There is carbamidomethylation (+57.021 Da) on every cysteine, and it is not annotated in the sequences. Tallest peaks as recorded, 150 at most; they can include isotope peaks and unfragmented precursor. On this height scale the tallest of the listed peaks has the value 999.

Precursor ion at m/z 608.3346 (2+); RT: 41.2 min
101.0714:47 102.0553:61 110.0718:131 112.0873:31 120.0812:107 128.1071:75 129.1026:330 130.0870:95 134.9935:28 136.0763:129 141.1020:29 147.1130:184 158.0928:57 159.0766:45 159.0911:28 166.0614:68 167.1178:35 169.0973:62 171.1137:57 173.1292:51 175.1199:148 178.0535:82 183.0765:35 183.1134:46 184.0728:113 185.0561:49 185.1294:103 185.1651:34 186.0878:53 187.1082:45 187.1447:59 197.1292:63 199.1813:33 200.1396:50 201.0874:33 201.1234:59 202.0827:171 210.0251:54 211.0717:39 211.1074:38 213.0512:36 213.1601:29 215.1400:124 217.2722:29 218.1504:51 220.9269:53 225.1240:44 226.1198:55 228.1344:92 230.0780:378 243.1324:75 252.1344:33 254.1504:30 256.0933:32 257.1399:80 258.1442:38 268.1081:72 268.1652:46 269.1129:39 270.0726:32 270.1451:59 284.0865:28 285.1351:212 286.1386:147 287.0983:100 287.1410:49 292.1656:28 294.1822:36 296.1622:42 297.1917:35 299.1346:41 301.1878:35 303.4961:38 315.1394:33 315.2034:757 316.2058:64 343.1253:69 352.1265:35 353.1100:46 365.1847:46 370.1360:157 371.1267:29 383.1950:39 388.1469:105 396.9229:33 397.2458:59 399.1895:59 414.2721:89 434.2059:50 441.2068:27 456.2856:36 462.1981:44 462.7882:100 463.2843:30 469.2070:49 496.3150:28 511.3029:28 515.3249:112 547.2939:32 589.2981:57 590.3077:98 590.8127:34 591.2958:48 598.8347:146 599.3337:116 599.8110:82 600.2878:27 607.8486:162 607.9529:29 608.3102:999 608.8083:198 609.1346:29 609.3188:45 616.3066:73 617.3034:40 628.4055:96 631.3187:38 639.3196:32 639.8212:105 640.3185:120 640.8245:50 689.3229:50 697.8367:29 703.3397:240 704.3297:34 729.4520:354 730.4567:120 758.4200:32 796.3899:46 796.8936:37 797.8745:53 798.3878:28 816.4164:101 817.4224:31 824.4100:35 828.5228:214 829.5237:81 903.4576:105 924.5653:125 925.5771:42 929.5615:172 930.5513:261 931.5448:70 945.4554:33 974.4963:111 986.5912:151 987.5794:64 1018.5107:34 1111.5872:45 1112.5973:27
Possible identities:
#1 NDGTVTLTVPAK, probability 99%
Modified residues: none | Molecular formula: C52H90N14O19 | Calculated monoisotopic mass: 1214.6507 Da | Matched intensity: 33% | Cleavages seen: 10 of 11 | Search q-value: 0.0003 | Measured neutral mass: 1214.655 Da
Matched peaks:
147.1130 y1
218.1504 y2
315.2034 y3
414.2721 y4
515.3249 y5
628.4055 y6
729.4520 y7
828.5228 y8
929.5615 y9
986.5912 y10
230.0780 b2
287.0983 b3
388.1469 b4
129.1026 y1-H2O
130.0870 y1-NH3
200.1396 y2-H2O
201.1234 y2-NH3
297.1917 y3-H2O
397.2458 y4-NH3
456.2856 y9-H2O^2
213.0512 b2-NH3
270.0726 b3-NH3
370.1360 b4-H2O
469.2070 b5-H2O
202.0827 a2
258.1442 internal-GTV
268.1652 internal-VPA
316.2058 y3 M+1
730.4567 y7 M+1
829.5237 y8 M+1

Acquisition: Taxon: Cohnella sp. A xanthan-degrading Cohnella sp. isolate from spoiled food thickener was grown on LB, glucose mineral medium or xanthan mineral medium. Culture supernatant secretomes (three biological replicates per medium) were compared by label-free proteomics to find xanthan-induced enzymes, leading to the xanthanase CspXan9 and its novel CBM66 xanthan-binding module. Enzyme: trypsin. MS/MS on Q Exactive HF, fragmentation by HCD.